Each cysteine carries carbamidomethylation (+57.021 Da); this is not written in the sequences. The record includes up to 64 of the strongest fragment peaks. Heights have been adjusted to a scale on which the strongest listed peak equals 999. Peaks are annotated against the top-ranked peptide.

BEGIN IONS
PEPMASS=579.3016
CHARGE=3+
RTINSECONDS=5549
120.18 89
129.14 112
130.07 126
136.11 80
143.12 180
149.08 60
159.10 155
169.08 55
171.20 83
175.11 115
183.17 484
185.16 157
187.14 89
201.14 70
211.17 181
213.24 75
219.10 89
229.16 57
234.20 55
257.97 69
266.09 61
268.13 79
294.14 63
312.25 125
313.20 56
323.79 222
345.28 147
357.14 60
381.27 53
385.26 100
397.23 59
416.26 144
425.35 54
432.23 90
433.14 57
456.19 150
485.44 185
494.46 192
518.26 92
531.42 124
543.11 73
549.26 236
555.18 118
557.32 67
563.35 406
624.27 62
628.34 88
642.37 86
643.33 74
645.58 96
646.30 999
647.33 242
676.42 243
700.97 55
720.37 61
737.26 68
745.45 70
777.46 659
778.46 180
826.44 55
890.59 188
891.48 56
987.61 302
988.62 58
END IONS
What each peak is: 234.20 [y2 +SK]; 381.27 [y3 +F]; 549.26 [y5 +PA]; 646.30 [y6 +P]; 323.79 [y6++]; 745.45 [y7 +V]; 129.14 [y1-H2O]; 130.07 [y1-NH3]; 628.34 [y6-H2O]; 456.19 [b5-H2O]; 555.18 [b6-H2O]; 642.37 [b7-H2O]; 826.44 [b9-H2O]; 120.18 [immonium F]; 647.33 [y6 13C]
Call: ETGADVSIAFVPPAFSK
Match probability: 90%
Elemental formula: C80H122N18O25; Cleavages seen: 5 of 16; Source protein: Succinate--CoA ligase [ADP-forming] subunit alpha (sucD, A0R3M3); Location: 72-88

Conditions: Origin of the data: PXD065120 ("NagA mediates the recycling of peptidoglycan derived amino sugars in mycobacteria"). The analysed material came from Mycolicibacterium smegmatis. Whole-cell proteomics of Mycobacterium smegmatis wild type and a nagA deletion mutant grown in 7H9 medium to mid-exponential phase. The study asks how loss of the GlcNAc-6-P deacetylase NagA changes cell wall related protein abundance. Experimental condition: material: whole cells; medium: Middlebrook 7H9; time: mid-exponential phase (OD600 0.8); genotype: nagA deletion mutant. Digestion was done with trypsin. For these measurements the instrument was Orbitrap Fusion. Low-resolution MS/MS; allow 0.5 m/z on fragment masses.